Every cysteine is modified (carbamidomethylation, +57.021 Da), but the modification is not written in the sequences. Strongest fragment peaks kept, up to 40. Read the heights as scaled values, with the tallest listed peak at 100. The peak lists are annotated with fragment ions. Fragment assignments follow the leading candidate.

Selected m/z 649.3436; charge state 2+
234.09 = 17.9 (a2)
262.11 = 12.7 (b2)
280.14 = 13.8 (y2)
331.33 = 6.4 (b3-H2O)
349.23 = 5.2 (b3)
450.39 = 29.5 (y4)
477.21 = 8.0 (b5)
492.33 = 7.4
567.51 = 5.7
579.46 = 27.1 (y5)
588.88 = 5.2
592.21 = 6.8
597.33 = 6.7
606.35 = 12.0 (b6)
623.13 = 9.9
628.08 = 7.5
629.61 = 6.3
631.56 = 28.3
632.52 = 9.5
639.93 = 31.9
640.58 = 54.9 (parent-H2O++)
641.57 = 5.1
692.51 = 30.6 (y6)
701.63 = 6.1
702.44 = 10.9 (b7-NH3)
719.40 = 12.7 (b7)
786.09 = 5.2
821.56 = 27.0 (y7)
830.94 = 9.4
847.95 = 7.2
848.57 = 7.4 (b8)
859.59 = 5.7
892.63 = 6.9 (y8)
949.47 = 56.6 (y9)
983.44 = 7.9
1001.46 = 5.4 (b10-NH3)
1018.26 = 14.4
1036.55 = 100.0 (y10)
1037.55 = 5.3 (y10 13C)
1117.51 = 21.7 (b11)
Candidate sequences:
1. NFSGAELEGLVR[+6.0201]: firm
Elemental formula: C50[13C]6H90N16O19
Precursor mass error: -3.3 ppm
Matched intensity: 72%
Cleavages seen: 9 of 11
Source protein: Vesicle-fusing ATPase (Nsf, P46460)
Protein positions: 435-446
Precursor neutral mass: 1296.673 Da
Residues the ladder does not order: N1-F2, G9-L10

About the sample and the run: Biological source: Mus musculus. The protein sample was treated with trypsin for digestion. Instrument: LTQ Orbitrap. Low-resolution MS/MS; allow 0.5 m/z on fragment masses.